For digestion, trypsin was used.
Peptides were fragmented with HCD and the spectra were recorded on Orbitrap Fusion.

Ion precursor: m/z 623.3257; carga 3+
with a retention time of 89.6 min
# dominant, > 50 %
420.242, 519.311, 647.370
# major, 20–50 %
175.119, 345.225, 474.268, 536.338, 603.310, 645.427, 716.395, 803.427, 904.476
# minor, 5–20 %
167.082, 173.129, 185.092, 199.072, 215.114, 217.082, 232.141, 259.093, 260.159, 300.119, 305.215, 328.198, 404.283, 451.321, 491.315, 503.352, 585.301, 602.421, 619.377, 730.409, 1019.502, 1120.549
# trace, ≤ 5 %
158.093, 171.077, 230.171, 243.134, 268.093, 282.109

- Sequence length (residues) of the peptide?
  A total of 14 residues.

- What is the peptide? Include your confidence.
  1) (tmtpro)-DVQTTDTSIEELGR	0.99

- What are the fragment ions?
  158.093 y1-NH3; 175.119 y1; 199.072 int TD-H2O; 215.114 y2-NH3; 217.082 int TD; 232.141 y2; 243.134 int IE; 259.093 int EE; 305.215 whole tag; 328.198 y3-NH3; 345.225 y3; 420.242 b1; 474.268 y4; 491.315 a2; 519.311 b2; 585.301 y5-H2O; 603.310 y5; 619.377 a3; 647.370 b3; 716.395 y6; 730.409 b4-H2O; 803.427 y7; 904.476 y8; 1019.502 y9; 1120.549 y10

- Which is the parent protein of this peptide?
  Stomatin-like protein 2, mitochondrial (Stoml2, Q4FZT0), residues 336 to 349.

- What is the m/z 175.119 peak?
  m/z 175.119: y1, the last residue (R), charge 1+.

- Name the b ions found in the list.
  b1, b2 and b3.

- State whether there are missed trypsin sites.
  No, none.